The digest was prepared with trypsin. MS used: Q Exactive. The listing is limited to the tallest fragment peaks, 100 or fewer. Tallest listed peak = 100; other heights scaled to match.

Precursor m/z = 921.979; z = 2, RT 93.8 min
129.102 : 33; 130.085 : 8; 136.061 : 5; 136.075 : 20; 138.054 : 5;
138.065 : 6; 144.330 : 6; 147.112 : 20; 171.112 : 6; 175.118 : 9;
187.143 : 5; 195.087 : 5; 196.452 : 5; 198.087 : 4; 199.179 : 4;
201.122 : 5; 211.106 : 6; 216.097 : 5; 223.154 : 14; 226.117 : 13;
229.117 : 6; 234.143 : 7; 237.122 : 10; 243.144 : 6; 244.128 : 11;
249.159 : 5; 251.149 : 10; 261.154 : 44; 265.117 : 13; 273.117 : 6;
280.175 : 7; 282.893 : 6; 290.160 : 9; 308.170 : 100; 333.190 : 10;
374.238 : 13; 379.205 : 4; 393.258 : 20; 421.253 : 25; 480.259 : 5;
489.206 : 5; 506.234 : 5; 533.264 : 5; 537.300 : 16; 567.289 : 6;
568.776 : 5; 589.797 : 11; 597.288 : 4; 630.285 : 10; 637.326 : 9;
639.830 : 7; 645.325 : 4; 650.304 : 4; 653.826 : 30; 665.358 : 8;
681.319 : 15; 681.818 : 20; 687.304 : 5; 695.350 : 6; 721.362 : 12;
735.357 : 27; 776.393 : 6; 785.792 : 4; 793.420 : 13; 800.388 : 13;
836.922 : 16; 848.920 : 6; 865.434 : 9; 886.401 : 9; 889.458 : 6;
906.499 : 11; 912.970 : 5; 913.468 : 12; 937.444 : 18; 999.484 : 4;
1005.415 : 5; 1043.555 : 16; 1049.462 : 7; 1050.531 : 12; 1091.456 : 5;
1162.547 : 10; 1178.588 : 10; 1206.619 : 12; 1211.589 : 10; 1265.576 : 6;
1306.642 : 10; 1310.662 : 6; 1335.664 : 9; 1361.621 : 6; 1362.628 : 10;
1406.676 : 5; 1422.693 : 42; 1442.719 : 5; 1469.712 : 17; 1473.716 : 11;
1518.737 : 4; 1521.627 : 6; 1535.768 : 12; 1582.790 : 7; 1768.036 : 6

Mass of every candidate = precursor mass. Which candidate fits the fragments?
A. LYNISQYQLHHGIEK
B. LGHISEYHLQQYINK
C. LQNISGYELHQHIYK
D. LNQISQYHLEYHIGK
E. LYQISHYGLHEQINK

LGHISEYHLQQYINK, choice B. Matched b and y fragment ions: 3 for A, 29 for B, 4 for C, 4 for D and 8 for E.

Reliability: 0.99
Fragment ions:
- y1, 147.112
- y2, 261.154
- y3, 374.238
- y4, 537.300
- y5, 665.358
- y6, 793.420
- y7, 906.499
- y8, 1043.555
- y9, 1206.619
- y10, 1335.664
- y11, 1422.693
- y12, 1535.768
- y13(2+), 836.922
- y14(2+), 865.434
- b2, 171.112
- b3, 308.170
- b4, 421.253
- b6, 637.326
- b7, 800.388
- b8, 937.444
- b9, 1050.531
- b10, 1178.588
- b10(2+), 589.797
- b11, 1306.642
- b11(2+), 653.826
- b12, 1469.712
- b12(2+), 735.357
- b13, 1582.790
- b14(2+), 848.920
- y1-H2O, 129.102
- y1-NH3, 130.085
- y2-H2O, 243.144
- y2-NH3, 244.128
- y6-NH3, 776.393
- y12-NH3, 1518.737
- b3-H2O, 290.160
- a3, 280.175
- a4, 393.258
- parent-H2O(2+), 912.970
- parent-NH3(2+), 913.468
- internal GH, 195.087
- internal IS, 201.122
- internal HI-CO, 223.154
- internal HI, 251.149
- internal HLQ, 379.205
- immonium Y, 136.075